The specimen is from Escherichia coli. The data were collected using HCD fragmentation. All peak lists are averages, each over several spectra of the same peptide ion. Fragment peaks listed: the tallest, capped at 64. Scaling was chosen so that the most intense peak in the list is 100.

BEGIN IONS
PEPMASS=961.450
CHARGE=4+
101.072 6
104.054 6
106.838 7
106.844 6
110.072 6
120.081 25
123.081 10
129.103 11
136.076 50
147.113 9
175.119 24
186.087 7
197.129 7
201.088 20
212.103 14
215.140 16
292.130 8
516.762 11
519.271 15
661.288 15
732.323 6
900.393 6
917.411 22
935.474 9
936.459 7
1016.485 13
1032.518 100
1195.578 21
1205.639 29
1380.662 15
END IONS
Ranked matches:
1. AEVM(+15.99)DVAN(+0.98)AVLDGTDAVMLSAETAAGQYPSETVAAMAR [0.55]
Assignments: 175.12 y1, 519.27 y5, 1032.52 y10, 516.76 y10(2+), 1195.58 y11, 1380.66 y13, 201.09 b2, 661.29 b6, 732.32 b7, 186.09 int. GQ, 292.13 int. QY, 101.07 imm Q, 104.05 imm M, 136.08 imm Y